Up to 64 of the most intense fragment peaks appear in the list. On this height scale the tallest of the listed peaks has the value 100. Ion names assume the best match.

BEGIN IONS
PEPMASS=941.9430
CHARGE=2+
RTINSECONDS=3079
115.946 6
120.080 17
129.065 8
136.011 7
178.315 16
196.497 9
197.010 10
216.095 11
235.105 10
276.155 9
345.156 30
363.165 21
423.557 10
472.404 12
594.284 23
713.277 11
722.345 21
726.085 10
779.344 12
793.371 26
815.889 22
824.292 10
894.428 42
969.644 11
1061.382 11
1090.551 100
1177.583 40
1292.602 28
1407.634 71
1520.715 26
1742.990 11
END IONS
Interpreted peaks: y10 at 1090.551; y13 at 1407.634; y8 at 894.428; y11 at 1177.583; b3-H2O at 345.156; y12 at 1292.602; y14 at 1520.715; y7 at 793.371; y5 at 594.284; y15-H2O²⁺ at 815.889; b3 at 363.165; y6 at 722.345; imm F at 120.080; internal-SQ at 216.095; b2 at 235.105; y2 at 276.155
Peptide: FSQIDDSPVTAQGNFEK
How sure: 99%
Alternatives: nothing close
Mods: none
Calculated monoisotopic mass: 1881.8745 Da
Backbone bonds with an ion: 11 of 16
From protein: Uncharacterized protein (AAT19DRAFT_15289, A0A2T0A6S9)
Taxon: Rhodotorula toruloides
Stretches of unproven order: F1-S2, P8-V9, G13-F15, E16-K17

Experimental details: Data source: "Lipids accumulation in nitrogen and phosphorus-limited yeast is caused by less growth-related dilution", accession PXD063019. Species in the dataset: Yarrowia lipolytica and Rhodotorula toruloides. Sample details: strain: IFO0880; material: cells; method: label-free data-dependent acquisition, Orbitrap Fusion Lumos. The digestion used trypsin. Fragmentation type: HCD.